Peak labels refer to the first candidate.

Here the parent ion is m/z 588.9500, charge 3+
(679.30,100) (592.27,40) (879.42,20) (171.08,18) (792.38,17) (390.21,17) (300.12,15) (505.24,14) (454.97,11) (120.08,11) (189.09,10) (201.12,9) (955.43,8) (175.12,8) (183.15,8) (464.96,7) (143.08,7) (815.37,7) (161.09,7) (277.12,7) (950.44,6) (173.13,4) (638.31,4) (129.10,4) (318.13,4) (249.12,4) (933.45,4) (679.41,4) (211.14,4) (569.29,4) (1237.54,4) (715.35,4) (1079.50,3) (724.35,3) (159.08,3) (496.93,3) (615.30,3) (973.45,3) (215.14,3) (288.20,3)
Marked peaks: y6 = 679.30; y5 = 592.27; y8 = 879.42; b2-18 = 171.08; y7 = 792.38; y3 = 390.21; b3-18 = 300.12; y4 = 505.24; b2 = 189.09; int LS = 201.12; b10-18 = 955.43; y1 = 175.12; int PL-28 = 183.15; b8 = 815.37; a2 = 161.09; y9 = 950.44; int LS-28 = 173.13; b3 = 318.13; int PL = 211.14; int PLSAEA = 569.29; y14-18^2+ = 715.35; y10 = 1079.50; y14^2+ = 724.35; int SA = 159.08; b6 = 615.30; b10 = 973.45
First choice: STEPLSAEASLSSDSQR (0.90)
Elemental formula: C70H117N21O32 | Calculated mass: 1763.8174 Da | Explained intensity: 82% | Taxon: Homo sapiens | Precursor neutral mass: 1763.828 Da

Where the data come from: Species: Homo sapiens. Ion dissociation was performed by HCD.